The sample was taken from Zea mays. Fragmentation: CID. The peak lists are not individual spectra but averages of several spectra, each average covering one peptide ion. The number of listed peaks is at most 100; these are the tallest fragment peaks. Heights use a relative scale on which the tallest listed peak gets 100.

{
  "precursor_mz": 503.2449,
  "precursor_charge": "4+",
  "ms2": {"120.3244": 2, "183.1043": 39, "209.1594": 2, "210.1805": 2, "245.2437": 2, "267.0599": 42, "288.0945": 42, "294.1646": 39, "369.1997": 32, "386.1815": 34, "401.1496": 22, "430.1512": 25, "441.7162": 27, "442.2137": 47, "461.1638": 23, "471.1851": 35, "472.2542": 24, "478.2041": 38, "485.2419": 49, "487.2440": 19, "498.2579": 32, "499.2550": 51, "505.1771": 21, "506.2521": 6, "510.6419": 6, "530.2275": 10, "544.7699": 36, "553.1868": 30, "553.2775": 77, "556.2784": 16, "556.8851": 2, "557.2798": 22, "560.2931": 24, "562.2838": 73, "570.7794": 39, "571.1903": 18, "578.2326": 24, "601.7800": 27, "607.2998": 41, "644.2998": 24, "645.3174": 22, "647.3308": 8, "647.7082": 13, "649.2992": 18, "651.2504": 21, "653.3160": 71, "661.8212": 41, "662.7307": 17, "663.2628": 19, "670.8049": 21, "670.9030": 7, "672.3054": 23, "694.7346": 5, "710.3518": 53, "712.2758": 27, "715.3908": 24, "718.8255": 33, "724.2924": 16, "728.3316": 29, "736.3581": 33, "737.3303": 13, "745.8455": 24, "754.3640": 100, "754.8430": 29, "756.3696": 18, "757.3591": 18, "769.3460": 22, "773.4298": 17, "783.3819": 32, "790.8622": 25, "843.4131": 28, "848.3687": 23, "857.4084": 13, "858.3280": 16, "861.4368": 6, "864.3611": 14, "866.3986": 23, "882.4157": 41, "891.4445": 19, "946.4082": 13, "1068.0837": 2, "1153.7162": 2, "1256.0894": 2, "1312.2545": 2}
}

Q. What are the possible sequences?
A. LWNAADESGALQTFHGHR
Chance of being right: 99%

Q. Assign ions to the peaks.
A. 369.1997 y3, 506.2521 y4, 653.3160 y5, 754.3640 y6, 882.4157 y7, 441.7162 y7^2, 498.2579 y8^2, 562.2838 y10^2, 485.2419 b4, 556.2784 b5, 294.1646 y2-H2O, 736.3581 y6-H2O, 737.3303 y6-NH3, 553.2775 y10-H2O^2, 661.8212 y12-NH3^2, 718.8255 y13-H2O^2, 754.8430 y14-NH3^2, 386.1815 internal-TFH

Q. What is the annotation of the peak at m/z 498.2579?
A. The ion observed at m/z 498.2579 is y8^2. It represents the last 8 residues (LQTFHGHR), charge 2+.

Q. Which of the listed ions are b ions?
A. b4 and b5.

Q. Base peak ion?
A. The peak at m/z 754.3640 is the ion y6, which here means the last 6 residues (TFHGHR), charge 1+.